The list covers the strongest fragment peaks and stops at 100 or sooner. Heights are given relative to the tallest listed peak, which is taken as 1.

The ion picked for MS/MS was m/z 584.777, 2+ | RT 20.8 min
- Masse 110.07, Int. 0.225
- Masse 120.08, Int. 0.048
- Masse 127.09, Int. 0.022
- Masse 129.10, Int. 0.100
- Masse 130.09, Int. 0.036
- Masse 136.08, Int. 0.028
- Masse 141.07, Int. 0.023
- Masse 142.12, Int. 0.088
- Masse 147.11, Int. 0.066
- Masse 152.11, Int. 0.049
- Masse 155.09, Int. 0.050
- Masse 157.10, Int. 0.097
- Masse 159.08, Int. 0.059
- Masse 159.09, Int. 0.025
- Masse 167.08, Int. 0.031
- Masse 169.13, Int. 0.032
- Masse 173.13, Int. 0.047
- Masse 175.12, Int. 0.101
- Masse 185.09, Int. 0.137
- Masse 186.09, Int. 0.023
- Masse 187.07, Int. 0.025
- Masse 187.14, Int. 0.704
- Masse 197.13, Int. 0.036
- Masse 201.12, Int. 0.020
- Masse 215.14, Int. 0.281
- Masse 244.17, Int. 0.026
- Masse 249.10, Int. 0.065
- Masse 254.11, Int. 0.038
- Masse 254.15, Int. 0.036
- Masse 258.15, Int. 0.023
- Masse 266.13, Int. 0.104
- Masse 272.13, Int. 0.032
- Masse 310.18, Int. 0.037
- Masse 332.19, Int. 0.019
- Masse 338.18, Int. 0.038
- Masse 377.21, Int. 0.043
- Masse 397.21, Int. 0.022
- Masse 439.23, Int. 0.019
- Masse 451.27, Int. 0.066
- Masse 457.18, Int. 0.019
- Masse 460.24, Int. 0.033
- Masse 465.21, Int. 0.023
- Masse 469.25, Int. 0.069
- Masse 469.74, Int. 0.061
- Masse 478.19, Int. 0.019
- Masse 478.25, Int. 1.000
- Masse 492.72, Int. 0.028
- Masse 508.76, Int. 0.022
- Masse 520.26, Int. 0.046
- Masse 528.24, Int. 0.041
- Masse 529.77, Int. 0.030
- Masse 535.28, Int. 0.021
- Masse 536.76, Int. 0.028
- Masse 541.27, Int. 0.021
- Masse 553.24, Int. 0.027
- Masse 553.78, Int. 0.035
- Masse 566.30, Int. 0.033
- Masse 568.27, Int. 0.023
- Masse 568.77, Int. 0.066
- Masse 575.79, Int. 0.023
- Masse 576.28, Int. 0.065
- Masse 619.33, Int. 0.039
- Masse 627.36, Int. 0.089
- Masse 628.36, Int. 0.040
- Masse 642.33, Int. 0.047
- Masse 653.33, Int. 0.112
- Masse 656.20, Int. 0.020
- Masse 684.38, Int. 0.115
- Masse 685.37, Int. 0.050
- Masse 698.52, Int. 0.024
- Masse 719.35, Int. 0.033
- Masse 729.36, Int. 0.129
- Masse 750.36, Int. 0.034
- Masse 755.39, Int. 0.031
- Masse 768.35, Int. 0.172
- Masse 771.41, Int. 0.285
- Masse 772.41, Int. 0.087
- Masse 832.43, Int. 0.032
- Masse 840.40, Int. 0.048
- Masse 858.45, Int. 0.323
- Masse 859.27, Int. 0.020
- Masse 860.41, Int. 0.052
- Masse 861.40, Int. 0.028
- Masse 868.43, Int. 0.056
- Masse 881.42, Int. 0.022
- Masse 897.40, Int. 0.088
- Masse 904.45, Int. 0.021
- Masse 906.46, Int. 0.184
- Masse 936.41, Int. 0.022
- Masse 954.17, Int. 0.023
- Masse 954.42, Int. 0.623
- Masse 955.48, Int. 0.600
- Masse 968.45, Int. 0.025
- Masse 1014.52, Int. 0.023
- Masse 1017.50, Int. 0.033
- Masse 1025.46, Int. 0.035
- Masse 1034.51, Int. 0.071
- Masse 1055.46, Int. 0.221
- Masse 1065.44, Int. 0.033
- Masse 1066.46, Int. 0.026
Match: LTGEDSDLYR
Probability: 99%
Modified residues: none | Chemical formula: C49H77N13O20 | Explained intensity: 31% | Backbone bonds with an ion: 9 of 9 | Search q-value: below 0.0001 | Protein match: Immunoglobulin-like and fibronectin type III domain-containing protein 1 (Igfn1, Q3KNY0) | Position in protein: 251-260 | Taxon: Mus musculus | Observed mass: 1167.539 Da
Peaks accounted for:
- 136.08: immonium Y
- 175.12: y1
- 187.14: a2
- 197.13: b2-18
- 215.14: b2
- 244.17: a3
- 254.15: b3-18
- 338.18: y2
- 451.27: y3
- 528.24: y9^2+
- 566.30: y4
- 653.33: y5
- 768.35: y6
- 897.40: y7
- 936.41: y8-18
- 954.42: y8
- 1055.46: y9
Looks chimeric with: TLPSSGPQNLR (2+), giving y5 627.36, y6 684.38, y7 771.41, y8 858.45

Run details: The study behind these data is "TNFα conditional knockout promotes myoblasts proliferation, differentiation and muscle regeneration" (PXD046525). The biological source of the sample is Mus musculus. Recorded for this sample: material: primary myoblasts; genotype: floxed control (Tnf flox); time: 2 days differentiation; extract: nuclear protein fraction. Proteolytic enzyme: trypsin. Note that the data were acquired on Orbitrap Exploris 480 with HCD fragmentation.